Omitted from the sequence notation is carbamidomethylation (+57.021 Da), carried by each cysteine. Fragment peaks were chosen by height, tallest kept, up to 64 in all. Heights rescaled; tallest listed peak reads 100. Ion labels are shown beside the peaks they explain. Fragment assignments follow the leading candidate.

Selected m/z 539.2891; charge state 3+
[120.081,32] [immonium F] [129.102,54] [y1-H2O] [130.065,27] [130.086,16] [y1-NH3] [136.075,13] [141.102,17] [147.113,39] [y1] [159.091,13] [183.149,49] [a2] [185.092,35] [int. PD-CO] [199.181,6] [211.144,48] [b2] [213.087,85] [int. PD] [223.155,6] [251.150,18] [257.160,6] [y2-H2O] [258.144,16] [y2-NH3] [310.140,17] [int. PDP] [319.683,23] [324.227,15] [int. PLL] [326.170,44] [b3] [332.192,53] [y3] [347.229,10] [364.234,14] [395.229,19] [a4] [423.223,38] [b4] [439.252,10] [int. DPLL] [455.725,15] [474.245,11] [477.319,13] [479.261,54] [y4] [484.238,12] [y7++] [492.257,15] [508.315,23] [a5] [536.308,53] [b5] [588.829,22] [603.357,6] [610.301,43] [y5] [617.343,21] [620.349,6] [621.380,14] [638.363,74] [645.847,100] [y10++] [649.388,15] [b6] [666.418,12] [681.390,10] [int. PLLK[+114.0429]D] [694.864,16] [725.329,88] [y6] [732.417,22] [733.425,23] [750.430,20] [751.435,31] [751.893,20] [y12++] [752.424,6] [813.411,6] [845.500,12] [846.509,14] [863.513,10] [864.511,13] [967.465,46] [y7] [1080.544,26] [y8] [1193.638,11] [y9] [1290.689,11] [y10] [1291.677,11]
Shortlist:
1. LPDPLLK[+114.0429]DMFGQK	0.99
Cleavages seen: 11 of 12
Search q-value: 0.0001
Species: Mus musculus
Observed mass: 1614.845 Da
Another precursor seems to contribute: HLILWSLLPGHTVK (3+, m/z 538.66): b2 251.150, y3 347.229, b3 364.234, b4 477.319, y6 638.363, b6 750.430, b7 863.513

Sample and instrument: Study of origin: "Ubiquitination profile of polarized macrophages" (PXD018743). The sample was obtained from Mus musculus. Cleaved with trypsin. These are HCD spectra acquired on Q Exactive.